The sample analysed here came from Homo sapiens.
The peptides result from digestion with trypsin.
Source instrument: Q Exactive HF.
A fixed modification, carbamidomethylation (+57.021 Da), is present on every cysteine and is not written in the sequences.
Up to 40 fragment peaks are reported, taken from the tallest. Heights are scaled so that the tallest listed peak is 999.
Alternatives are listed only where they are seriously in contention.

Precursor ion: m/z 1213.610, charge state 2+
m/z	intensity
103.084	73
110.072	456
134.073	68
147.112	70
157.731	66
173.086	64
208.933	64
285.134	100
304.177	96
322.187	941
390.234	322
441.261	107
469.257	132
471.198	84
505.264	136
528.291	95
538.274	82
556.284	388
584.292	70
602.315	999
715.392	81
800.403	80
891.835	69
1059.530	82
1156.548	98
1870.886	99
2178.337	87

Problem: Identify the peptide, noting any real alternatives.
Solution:
1. LAHFSPFLYYQSQELPN[Deamidated]GSVK	0.99

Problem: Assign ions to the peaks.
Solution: 147.112 (y1 +K) | 390.234 (y4 +GSV) | 505.264 (y5 +N[Deamidated]) | 602.315 (y6 +P) | 715.392 (y7 +L) | 1059.530 (y10 +SQE) | 1870.886 (y16) | 322.187 (b3 +LAH) | 469.257 (b4 +F) | 556.284 (b5 +S) | 800.403 (b7 +PF) | 304.177 (b3-H2O) | 538.274 (b5-H2O) | 441.261 (a4) | 528.291 (a5) | 285.134 (HF internal) | 110.072 (imm(H))

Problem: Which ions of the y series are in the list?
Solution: y1, y4, y5, y6, y7, y10 and y16.

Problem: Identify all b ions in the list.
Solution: b3, b4, b5 and b7.

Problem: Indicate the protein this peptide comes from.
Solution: Na(+)/H(+) exchange regulatory cofactor NHE-RF3 (PDZK1, Q5T2W1), residues 330 to 350 (other genes whose proteins hold it: 1).